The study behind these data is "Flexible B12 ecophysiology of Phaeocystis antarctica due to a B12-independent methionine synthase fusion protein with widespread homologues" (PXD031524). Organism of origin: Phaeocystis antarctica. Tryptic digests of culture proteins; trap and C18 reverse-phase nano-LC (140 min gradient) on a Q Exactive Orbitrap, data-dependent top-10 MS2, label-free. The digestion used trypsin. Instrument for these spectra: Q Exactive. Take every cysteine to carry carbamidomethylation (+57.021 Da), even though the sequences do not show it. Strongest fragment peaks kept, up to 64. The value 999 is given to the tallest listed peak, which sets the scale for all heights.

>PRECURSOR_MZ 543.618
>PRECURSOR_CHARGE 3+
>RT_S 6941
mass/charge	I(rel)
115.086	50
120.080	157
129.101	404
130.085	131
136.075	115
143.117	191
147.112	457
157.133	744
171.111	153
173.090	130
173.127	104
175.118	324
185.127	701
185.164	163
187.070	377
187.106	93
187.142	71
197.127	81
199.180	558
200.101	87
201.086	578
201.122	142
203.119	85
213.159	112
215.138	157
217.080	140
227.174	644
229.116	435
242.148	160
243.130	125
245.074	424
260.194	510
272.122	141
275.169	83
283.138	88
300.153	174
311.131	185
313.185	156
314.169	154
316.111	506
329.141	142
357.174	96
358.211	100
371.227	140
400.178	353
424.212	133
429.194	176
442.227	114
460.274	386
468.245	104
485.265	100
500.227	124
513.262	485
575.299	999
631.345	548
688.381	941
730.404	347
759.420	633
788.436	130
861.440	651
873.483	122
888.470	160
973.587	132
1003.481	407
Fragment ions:
147.112: y1
260.194: y2
460.274: y4
575.299: y5
688.381: y6
759.420: y7
1003.481: y9
185.127: b2
314.169: b3
442.227: b5
513.262: b6
129.101: y1-H2O
130.085: y1-NH3
371.227: y3-H2O
424.212: b5-H2O
157.133: a2
485.265: a6
173.090: int(AE-CO)
187.070: int(DA)
200.101: int(AGA)
201.086: int(AE)
201.122: int(LD-CO)
215.138: int(EL-CO)
217.080: int(DE-CO)
229.116: int(LD)
242.148: int(GAL)
243.130: int(EL)
245.074: int(DE)
272.122: int(AEA)
300.153: int(ALD)
313.185: int(AGAL)
316.111: int(DEA)
329.141: int(AEAG)
357.174: int(GALD)
429.194: int(ALDE)
Top candidate: IAEAGALDEALDAELK
Estimated confidence: 0.99
PTMs: none | Share of listed intensity explained: 66% | Backbone bonds with an ion: 11 of 15 | From protein: ATP synthase subunit alpha (PANT1444_LOCUS12578, A0A7S0HS29) | Protein positions: 535-550 | Protein's organism: Phaeocystis antarctica | Neutral mass: 1627.832 Da | Residues whose order the peaks leave open: I1-A2, A4-G5, D8-E9, A13-E14